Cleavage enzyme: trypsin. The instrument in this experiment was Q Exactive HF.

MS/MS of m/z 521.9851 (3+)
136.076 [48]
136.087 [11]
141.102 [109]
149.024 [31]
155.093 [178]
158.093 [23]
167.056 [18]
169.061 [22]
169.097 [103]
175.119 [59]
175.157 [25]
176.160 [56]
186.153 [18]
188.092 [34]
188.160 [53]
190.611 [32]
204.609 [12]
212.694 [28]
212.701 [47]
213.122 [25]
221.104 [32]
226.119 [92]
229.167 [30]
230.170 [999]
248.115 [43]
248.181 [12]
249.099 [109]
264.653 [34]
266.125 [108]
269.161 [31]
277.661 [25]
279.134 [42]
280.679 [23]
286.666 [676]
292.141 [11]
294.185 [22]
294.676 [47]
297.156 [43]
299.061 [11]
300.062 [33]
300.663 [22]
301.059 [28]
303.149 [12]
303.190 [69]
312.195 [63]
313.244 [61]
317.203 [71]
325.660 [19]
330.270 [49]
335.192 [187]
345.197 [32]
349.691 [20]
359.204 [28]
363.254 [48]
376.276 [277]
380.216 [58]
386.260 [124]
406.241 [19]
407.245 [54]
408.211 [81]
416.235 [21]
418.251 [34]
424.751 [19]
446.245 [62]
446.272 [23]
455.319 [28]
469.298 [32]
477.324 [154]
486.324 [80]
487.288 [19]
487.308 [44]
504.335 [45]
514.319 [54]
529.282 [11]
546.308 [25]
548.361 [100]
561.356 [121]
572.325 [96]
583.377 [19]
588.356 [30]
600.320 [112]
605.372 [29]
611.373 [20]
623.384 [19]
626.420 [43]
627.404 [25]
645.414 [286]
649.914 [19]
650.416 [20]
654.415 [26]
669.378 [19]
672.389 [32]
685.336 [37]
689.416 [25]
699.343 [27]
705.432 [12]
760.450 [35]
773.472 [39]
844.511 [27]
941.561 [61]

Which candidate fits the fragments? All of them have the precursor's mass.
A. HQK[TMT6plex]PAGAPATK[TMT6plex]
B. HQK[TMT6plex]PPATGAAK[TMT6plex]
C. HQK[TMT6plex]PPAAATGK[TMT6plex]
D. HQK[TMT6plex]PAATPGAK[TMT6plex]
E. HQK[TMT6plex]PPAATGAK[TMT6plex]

A, peptide HQK[TMT6plex]PAGAPATK[TMT6plex]. The number of matched b and y ions is 12 for A, 7 for B, 9 for C, 9 for D and 10 for E.

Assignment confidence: 0.99
Peak assignments: y1 at 376.276, y2 at 477.324, y3 at 548.361, y4 at 645.414, y6 at 773.472, y7 at 844.511, y8 at 941.561, y9^2+ at 649.914, b2 at 266.125, b3 at 623.384, b3^2+ at 312.195, b6^2+ at 424.751, y4-H2O at 627.404, y10-NH3^2+ at 705.432, b2-H2O at 248.115, b2-NH3 at 249.099, b3-H2O at 605.372, b3-H2O^2+ at 303.190, b6-NH3^2+ at 416.235, internal PAG at 226.119, internal PAGA at 297.156, internal QK[TMT6plex]P at 583.377, internal QK[TMT6plex]PA at 654.415, tag ion at 230.170, y9^2+ isotope at 650.416